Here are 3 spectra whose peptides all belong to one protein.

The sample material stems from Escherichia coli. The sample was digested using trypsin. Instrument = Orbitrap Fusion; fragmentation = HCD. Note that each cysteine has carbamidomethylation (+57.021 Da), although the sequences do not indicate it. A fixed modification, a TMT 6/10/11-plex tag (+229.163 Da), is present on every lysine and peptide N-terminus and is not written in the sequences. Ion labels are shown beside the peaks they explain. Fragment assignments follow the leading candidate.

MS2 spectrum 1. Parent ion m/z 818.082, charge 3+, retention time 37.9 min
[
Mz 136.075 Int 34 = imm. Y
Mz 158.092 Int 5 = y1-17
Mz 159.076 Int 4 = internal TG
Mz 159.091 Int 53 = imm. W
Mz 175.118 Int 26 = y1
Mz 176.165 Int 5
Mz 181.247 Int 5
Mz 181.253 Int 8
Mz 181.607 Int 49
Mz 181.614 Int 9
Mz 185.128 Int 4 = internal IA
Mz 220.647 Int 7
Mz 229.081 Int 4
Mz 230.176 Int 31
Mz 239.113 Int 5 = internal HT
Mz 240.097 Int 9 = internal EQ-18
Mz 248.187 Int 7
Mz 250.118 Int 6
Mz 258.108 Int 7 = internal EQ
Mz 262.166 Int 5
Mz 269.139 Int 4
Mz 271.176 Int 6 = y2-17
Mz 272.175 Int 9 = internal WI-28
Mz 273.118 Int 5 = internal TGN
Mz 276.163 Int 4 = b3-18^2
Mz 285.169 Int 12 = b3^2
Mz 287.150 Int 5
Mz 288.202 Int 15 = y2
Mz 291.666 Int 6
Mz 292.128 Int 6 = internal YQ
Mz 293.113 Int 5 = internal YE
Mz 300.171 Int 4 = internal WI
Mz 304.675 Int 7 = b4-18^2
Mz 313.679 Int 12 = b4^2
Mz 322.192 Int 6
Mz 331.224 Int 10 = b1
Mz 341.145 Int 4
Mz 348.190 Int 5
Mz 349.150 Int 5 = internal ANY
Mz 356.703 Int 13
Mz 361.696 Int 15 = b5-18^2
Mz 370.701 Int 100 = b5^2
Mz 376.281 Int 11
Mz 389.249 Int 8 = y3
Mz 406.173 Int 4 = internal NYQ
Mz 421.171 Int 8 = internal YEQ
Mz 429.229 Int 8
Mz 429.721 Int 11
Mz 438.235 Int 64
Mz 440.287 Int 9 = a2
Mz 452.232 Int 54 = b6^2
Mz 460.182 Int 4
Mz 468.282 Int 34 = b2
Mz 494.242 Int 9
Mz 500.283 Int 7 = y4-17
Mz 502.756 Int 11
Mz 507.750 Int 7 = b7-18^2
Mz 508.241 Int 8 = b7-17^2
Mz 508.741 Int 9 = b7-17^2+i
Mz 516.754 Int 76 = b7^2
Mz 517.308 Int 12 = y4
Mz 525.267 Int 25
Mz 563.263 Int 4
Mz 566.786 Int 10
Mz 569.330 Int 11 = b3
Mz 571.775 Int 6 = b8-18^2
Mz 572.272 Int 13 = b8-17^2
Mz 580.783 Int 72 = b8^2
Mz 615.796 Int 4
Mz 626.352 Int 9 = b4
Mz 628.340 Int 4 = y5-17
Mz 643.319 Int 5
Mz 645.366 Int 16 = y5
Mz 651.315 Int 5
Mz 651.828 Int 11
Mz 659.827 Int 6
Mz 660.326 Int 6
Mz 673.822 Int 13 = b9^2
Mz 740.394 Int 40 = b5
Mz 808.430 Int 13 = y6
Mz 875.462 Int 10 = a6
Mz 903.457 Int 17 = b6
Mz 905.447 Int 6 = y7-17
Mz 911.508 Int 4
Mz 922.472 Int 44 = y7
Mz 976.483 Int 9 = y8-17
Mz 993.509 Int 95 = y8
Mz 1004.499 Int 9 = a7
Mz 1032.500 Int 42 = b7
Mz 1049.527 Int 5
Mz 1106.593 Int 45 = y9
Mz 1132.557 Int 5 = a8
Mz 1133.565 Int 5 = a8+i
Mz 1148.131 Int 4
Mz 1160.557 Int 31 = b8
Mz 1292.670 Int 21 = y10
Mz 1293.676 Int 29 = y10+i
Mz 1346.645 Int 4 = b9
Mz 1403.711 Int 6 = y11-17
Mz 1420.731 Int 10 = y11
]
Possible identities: {"THTGNYEQWIANYQQTLR": "99%"}

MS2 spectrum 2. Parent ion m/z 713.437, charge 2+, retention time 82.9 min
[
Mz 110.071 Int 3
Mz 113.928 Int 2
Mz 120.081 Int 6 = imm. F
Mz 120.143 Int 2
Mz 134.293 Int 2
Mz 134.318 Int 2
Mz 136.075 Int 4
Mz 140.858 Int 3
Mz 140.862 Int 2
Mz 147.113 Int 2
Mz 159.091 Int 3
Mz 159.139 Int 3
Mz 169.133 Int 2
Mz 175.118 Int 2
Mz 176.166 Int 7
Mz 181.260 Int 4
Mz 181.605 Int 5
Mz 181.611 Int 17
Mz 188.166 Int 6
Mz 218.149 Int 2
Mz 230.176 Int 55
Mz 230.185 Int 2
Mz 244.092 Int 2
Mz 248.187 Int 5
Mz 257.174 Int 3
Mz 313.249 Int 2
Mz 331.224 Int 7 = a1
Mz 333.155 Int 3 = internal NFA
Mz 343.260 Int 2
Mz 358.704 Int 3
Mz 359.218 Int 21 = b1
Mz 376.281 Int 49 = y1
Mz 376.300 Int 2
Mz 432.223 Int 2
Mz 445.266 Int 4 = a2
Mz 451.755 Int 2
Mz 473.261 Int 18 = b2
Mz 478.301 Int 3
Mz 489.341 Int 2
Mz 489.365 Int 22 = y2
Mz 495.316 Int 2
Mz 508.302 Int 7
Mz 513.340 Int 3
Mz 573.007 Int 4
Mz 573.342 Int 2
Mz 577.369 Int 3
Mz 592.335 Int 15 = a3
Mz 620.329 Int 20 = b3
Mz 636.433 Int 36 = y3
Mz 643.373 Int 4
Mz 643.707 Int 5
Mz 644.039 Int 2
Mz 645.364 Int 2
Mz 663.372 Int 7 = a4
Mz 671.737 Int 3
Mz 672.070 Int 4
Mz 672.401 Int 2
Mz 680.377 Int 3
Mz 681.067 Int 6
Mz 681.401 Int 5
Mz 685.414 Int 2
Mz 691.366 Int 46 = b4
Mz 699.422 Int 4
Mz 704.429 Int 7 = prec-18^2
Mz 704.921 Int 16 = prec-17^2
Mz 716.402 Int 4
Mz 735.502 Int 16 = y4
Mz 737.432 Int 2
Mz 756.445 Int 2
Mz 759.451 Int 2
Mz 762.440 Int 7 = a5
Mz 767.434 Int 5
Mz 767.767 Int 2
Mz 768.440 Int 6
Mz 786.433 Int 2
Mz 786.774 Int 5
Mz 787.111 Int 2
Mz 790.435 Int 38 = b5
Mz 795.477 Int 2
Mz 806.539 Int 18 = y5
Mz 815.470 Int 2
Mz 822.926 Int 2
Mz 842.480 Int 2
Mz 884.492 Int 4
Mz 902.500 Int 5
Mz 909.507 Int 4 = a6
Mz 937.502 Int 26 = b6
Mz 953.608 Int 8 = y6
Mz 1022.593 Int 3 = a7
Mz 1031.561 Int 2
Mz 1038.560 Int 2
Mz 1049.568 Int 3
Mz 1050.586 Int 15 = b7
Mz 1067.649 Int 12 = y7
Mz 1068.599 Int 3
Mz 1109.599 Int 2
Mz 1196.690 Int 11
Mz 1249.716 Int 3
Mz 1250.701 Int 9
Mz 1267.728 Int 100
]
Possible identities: {"ENFAVFLK": "99%"}

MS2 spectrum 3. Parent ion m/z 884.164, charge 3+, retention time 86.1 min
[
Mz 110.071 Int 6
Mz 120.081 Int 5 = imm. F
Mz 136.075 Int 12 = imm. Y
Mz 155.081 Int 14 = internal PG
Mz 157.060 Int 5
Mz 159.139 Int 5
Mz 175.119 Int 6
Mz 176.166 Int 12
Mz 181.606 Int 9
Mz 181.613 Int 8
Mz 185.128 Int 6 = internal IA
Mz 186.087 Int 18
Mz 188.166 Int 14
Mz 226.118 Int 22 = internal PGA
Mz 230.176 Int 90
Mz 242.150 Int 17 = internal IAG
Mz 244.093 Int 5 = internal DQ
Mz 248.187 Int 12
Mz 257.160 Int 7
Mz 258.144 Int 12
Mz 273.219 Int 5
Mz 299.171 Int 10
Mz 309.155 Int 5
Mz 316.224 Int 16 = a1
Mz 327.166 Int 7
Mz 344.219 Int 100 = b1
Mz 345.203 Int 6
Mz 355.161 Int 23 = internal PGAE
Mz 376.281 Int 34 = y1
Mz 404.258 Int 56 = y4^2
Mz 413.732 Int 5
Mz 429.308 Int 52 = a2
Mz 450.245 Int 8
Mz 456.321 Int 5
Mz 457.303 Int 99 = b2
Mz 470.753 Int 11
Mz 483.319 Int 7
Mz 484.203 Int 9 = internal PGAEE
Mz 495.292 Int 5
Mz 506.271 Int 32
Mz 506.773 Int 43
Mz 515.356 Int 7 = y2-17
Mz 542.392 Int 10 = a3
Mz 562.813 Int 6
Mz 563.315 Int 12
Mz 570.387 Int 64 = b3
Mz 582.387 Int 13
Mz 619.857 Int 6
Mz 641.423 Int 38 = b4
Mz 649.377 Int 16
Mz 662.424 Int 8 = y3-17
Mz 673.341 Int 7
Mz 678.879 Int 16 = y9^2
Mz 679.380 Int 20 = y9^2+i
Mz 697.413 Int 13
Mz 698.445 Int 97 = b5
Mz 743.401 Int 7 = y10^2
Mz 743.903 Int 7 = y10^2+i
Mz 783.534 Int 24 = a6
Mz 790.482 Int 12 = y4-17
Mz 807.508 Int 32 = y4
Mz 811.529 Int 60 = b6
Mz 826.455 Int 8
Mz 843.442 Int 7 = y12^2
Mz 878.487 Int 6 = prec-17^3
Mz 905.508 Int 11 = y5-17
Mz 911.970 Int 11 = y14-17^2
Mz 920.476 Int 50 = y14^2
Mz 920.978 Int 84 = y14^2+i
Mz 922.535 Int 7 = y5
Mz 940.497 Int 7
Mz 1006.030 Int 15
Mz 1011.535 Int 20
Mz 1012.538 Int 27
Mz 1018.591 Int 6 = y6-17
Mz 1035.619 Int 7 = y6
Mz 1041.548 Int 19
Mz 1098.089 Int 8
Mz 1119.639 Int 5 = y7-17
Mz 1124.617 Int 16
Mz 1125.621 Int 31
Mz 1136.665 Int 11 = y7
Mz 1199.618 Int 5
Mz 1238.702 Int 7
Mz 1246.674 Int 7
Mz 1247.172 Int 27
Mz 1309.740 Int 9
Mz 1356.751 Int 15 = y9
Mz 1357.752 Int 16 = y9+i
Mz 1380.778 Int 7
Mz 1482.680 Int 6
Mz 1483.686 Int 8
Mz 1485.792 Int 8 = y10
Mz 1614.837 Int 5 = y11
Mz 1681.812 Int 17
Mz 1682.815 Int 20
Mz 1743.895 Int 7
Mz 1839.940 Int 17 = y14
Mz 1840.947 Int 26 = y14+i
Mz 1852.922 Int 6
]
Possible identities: {"NIIAGLPGAEEGYTLDQFRK": "99%"}

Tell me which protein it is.
Mannonate dehydratase (uxuA, Q8XEG9).

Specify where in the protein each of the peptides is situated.
THTGNYEQWIANYQQTLR (73-90), NIIAGLPGAEEGYTLDQFRK (176-195), ENFAVFLK (210-217).

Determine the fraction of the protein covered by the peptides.
12%, that is 46 of 394 residues.